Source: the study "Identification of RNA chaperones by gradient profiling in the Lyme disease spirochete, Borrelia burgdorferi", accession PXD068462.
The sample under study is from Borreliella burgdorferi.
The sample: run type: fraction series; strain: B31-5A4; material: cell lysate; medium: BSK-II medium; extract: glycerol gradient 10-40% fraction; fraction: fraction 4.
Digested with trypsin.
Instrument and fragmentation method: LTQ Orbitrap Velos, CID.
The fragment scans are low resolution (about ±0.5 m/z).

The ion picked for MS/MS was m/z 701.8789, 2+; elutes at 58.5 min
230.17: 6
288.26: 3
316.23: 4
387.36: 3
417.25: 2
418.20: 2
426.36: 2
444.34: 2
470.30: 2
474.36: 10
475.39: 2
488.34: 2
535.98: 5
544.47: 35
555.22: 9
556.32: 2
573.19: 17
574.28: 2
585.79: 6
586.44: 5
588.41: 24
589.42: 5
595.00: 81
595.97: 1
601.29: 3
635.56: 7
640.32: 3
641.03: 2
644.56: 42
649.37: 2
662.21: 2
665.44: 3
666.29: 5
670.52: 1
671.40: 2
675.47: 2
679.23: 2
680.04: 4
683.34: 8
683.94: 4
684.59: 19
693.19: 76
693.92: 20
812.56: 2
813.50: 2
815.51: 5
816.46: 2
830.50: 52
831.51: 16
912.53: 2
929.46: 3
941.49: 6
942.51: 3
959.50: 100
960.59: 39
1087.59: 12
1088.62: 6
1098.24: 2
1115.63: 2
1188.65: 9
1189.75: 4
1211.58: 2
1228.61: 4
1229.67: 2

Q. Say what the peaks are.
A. y3 387.36 | y4 474.36 | y5 588.41 | y7 830.50 | y8 959.50 | y9 1087.59 | y9++ 544.47 | y10 1188.65 | y10++ 595.00 | y11++ 644.56 | b3 316.23 | b4 444.34 | b5 573.19 | b7 815.51 | b8 929.46 | b10 1115.63 | b11 1228.61 | y6-H2O 683.34 | y8-H2O 941.49 | b4-H2O 426.36 | b5-H2O 555.22 | b11-NH3 1211.58 | p-H2O++ 693.19 | y4 isotope 475.39 | b5 isotope 574.28 | y5 isotope 589.42 | b7 isotope 816.46 | y7 isotope 831.51 | y8 isotope 960.59 | y9 isotope 1088.62 | y10 isotope 1189.75 | b11 isotope 1229.67

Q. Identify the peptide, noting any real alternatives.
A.
- DVTKEEINSVLR (firm, 99%)